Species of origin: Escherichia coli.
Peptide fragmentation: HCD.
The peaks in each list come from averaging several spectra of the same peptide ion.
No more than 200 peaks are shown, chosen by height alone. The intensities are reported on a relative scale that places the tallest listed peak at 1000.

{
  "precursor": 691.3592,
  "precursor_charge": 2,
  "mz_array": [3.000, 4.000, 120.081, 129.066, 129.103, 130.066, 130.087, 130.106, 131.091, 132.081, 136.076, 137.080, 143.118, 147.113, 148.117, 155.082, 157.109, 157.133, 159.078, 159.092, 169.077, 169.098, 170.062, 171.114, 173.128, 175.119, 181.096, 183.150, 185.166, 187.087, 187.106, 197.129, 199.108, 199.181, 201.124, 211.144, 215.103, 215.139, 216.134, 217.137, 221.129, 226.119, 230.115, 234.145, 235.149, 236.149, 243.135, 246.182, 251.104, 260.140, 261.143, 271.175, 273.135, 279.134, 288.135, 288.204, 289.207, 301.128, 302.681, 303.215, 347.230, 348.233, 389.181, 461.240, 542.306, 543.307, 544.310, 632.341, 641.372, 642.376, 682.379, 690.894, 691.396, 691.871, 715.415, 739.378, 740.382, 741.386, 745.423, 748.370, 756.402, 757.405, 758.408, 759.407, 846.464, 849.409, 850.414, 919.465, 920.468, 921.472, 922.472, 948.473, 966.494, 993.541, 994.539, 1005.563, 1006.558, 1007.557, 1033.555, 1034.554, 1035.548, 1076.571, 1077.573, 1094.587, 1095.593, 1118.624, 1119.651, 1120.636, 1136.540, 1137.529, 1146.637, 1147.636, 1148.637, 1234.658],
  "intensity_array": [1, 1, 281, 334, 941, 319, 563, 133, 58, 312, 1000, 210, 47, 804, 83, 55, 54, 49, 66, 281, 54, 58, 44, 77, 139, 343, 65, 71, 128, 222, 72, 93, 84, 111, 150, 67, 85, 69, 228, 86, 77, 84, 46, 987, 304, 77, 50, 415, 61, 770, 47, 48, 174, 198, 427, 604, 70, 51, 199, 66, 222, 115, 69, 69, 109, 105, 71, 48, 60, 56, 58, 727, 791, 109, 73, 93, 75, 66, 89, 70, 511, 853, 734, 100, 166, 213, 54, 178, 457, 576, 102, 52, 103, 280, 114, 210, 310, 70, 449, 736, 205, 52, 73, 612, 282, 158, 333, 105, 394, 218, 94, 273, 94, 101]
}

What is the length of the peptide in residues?
It contains 11 residues.

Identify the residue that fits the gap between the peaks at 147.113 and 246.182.
The peaks are 99.069 apart, matching valine (V) with residue mass 99.068.

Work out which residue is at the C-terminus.
The residue is lysine (K).

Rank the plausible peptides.
TWTFTLRDDVK
How sure: 99%

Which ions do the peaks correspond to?
y1 (147.113); y2 (246.182); y5 (632.341); y6 (745.423); y7 (846.464); y8 (993.541); y9 (1094.587); b2 (288.135); b3 (389.181); b9 (1136.540); y1-18 (129.103); y1-17 (130.087); y9-18 (1076.571); a2 (260.140); imm. F (120.081); imm. W (159.092); y1-18 M+1 (130.106); y1-17 M+1 (131.091); y1 M+1 (148.117); a2 M+1 (261.143); y8 M+1 (994.539); y9 M+1 (1095.593); b9 M+1 (1137.529)

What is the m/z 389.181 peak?
The identity of the m/z 389.181 peak is b3: the first 3 residues (TWT), charge 1+.

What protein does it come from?
Nickel-binding periplasmic protein (nikA, P33590), residues 84 to 94.

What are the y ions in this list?
y1, y2, y5, y6, y7, y8 and y9.

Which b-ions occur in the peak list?
b2, b3 and b9.